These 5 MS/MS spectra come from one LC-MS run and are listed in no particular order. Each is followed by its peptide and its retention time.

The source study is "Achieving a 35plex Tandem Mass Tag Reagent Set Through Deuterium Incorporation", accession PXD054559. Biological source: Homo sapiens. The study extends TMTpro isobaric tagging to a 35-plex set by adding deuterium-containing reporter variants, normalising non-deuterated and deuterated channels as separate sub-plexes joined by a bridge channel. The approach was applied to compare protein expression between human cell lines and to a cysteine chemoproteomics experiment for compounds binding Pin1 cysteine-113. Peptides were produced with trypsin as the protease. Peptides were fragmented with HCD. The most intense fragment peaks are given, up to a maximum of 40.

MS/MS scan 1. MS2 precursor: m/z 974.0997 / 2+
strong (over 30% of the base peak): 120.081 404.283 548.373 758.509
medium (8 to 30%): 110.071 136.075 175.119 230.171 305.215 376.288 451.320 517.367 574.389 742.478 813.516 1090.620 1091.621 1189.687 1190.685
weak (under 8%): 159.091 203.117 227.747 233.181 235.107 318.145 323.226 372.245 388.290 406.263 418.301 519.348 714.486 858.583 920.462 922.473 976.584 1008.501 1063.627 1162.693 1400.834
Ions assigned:
  548.373 y2
  758.509 y4
  404.283 b1
  517.367 b2
  376.288 a1
  305.215 cleaved tag
  574.389 b3
  813.516 b6
  451.320 y1
  1090.620 b8
  742.478 b5
  136.075 Imm-Y
  1189.687 b9
  976.584 b7
  714.486 a5
  235.107 AY internal
Candidates, best first:
1. [TMTpro]-VLGPAAYNVPLPK[TMTpro] (0.99)
Recorded at 78.2 min

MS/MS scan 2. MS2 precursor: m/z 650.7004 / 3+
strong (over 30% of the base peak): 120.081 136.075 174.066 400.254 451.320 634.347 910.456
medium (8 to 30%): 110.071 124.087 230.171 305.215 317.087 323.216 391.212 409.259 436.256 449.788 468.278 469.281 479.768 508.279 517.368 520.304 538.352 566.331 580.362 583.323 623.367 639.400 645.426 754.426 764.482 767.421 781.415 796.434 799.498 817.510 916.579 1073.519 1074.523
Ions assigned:
  136.075 Imm-Y
  120.081 Imm-F
  451.320 y1
  634.347 b4
  910.456 b6
  580.362 y2
  781.415 b5
  764.482 y4
  1073.519 b7
  305.215 cleaved tag
  520.304 b3
Candidates, best first:
1. [TMTpro]-SGANFEYIIAEK[TMTpro] (0.99)
Recorded at 69.0 min

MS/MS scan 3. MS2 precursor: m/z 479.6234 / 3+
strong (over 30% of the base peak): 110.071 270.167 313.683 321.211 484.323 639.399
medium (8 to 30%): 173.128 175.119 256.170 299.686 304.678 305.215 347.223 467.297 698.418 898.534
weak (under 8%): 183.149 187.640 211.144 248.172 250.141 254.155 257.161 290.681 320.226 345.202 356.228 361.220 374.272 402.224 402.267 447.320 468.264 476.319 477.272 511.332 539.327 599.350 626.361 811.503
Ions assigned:
  484.323 y4
  110.071 Imm-H
  313.683 b3^2
  270.167 b2^2
  305.215 cleaved tag
  304.678 b3-18^2
  175.119 y1
  698.418 y6
  898.534 y8
  467.297 y4-17
  211.144 PL internal
  539.327 b2
  257.161 y2-17
  511.332 a2
  599.350 y5
  626.361 b3
  183.149 PL-28 internal
  811.503 y7
  477.272 b6^2
  361.220 b4-18^2
  468.264 b6-18^2
  374.272 a1
  402.267 b1
Candidates, best first:
1. [TMTpro]-PHSIVDPLVR (0.99)
Recorded at 36.4 min

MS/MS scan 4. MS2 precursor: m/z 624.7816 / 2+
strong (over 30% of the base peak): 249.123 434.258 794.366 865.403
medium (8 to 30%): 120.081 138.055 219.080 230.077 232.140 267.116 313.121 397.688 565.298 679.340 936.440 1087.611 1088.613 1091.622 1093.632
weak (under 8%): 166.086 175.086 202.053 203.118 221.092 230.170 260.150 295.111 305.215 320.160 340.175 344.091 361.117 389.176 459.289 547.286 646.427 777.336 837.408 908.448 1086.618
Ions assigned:
  794.366 b4
  434.258 b1
  249.123 y2-64
  865.403 b5
  565.298 b2
  936.440 b6
  313.121 y2
  679.340 b3
  120.081 Imm-F
  230.077 ND internal
  219.080 AM[Oxidation] internal
  305.215 cleaved tag
  837.408 a5
  777.336 b4-17
  320.160 y3-64
  295.111 y2-18
  361.117 MND internal
  908.448 a6
  166.086 y1
  547.286 b2-18
Candidates, best first:
1. [TMTpro]-EMNDAAM[Oxidation]F (0.99)
Recorded at 37.4 min

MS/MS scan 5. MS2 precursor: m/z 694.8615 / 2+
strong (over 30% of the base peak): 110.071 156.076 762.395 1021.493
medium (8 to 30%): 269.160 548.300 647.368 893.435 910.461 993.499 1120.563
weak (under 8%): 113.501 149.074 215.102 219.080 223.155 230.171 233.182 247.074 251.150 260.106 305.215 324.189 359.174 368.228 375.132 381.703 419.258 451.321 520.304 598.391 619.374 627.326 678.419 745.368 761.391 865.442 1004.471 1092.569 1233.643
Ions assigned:
  156.076 y1
  762.395 b4
  110.071 Imm-H
  1021.493 b6
  893.435 b5
  548.300 b2
  269.160 y2
  647.368 b3
  1120.563 b7
  993.499 a6
  251.150 y2-18
  419.258 b1
  260.106 MQ internal
  219.080 DM-28 internal
  865.442 a5
  619.374 a3
  247.074 DM internal
  520.304 a2
  368.228 y3
  305.215 cleaved tag
  215.102 VD internal
  375.132 DMQ internal
  1092.569 a7
  627.326 y5
  745.368 b4-17
  1233.643 b8
  359.174 MQV internal
  1004.471 b6-17
Candidates, best first:
1. [TMTpro]-NEVDMQVLH (0.99)
Recorded at 35.5 min